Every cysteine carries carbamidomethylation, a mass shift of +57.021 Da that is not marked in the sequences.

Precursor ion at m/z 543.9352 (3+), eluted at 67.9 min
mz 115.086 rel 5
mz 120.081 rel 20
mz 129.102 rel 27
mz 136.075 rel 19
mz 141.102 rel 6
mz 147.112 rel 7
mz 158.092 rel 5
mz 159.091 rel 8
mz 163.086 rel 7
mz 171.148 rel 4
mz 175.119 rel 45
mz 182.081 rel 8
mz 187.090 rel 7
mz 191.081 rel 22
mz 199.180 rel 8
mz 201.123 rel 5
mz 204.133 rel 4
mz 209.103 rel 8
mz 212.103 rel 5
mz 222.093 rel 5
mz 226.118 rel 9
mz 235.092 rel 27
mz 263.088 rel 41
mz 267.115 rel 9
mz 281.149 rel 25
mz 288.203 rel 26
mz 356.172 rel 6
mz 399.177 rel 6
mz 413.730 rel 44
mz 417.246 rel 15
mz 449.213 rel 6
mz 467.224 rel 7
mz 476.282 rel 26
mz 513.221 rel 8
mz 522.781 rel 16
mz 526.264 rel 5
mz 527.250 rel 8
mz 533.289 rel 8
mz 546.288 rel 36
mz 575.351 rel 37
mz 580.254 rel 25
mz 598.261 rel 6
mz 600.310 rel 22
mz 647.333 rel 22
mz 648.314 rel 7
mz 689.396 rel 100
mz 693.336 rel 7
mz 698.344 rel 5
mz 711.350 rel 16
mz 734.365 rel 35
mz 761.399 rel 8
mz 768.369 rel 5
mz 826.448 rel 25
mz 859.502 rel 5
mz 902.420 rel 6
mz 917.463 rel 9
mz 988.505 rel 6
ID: EVHTMLGQSTEEIR (firm)
Formula: C67H112N20O25S
Calculated mass: 1628.7828 Da
Mass error: +0.6 ppm
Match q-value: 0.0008
Measured neutral mass: 1628.784 Da
Stretches of unproven order: E1-T4
Ions assigned: 158.092 y1-NH3; 175.119 y1; 201.123 a2; 288.203 y2; 417.246 y3; 449.213 b4-H2O; 467.224 b4; 546.288 y4; 580.254 b5-H2O; 598.261 b5; 647.333 y5; 693.336 b6-H2O; 711.350 b6; 734.365 y6; 768.369 b7; 902.420 y8-NH3

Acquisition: The digest was prepared with trypsin. Acquisition instrument: Q Exactive Plus.